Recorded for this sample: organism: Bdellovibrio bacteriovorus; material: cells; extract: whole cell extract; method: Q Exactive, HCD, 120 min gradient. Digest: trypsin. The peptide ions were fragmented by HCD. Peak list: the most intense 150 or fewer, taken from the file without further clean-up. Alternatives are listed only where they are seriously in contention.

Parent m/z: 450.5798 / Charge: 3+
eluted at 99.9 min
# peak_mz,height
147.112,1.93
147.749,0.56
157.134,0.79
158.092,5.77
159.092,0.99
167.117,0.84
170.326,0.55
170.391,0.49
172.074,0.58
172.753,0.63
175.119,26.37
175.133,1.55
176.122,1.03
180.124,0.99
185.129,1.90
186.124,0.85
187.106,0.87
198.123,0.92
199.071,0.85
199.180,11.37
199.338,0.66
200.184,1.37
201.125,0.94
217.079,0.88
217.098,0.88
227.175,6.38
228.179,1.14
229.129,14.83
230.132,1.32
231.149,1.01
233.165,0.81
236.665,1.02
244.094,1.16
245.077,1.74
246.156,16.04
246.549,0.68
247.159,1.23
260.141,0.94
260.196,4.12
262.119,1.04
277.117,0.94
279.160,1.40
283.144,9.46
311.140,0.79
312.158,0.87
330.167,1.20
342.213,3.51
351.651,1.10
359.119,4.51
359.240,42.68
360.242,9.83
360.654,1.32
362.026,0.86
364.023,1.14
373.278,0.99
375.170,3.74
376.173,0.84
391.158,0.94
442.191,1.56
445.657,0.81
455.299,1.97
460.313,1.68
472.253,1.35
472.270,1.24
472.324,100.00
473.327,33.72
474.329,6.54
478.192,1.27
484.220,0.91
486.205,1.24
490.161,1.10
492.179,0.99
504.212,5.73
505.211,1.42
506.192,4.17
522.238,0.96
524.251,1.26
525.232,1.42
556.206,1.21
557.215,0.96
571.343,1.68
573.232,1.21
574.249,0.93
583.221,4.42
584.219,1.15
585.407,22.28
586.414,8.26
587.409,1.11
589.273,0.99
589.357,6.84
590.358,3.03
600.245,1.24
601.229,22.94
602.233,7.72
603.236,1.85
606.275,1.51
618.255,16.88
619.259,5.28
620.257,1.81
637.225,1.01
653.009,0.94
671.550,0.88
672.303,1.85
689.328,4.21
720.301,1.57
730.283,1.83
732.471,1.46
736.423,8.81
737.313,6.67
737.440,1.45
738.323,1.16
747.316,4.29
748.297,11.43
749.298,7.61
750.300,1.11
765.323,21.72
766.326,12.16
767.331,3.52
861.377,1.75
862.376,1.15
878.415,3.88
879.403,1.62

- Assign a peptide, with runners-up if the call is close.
  1. KMDENFLLIAR - 99%

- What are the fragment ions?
  y_4 472.324; y_3 359.240; y_4 13C 473.327; y_1 175.119; b_5-NH3 601.229; y_5 585.407; b_6 765.323; b_5 618.255; y_2 246.156; y_2-NH3 229.129; b_6 13C 766.326; b_6-NH3 748.297; int. LL-CO 199.180; y_3 13C 360.242; y_5 13C 586.414; b_5-NH3 13C 602.233; b_6-NH3 13C 749.298; y_4 13C2 474.329; int. LL 227.175; y_1-NH3 158.092; b_4 504.212; b_5 13C 619.259; int. DEN 359.119; b_6-H2O 747.316; b_7 878.415; b_3 375.170; b_6 13C2 767.331; y_3-NH3 342.213; y_4-NH3 455.299; int. IA 185.129; b_5-NH3 13C2 603.236; b_5 13C2 620.257; b_7-NH3 861.377; int. DE 245.077; y_6 732.471; b_4 13C 505.211; int. LL-CO 13C 200.184; y_2-NH3 13C 230.132; b_5-H2O 600.245; b_4-H2O 486.205; y_2 13C 247.159; b_4-NH3++ 244.094; b_7-NH3 13C 862.376; int. LL 13C 228.179; b_6-NH3 13C2 750.300; int. MDEN 490.161; int. NF 262.119; y_1 13C 176.122; y_4++ 236.665; y_3++ 180.124; int. ENF 391.158; b_2 260.141; b_3 13C 376.173; int. IA-CO 157.134
Probably co-isolated: YFESLLK, charge 2, m/z 450.25; its peaks: y_1 147.112; y_2 260.196; b_2 311.140; y_3 373.278; y_4 460.313; y_5 589.357; y_6 736.423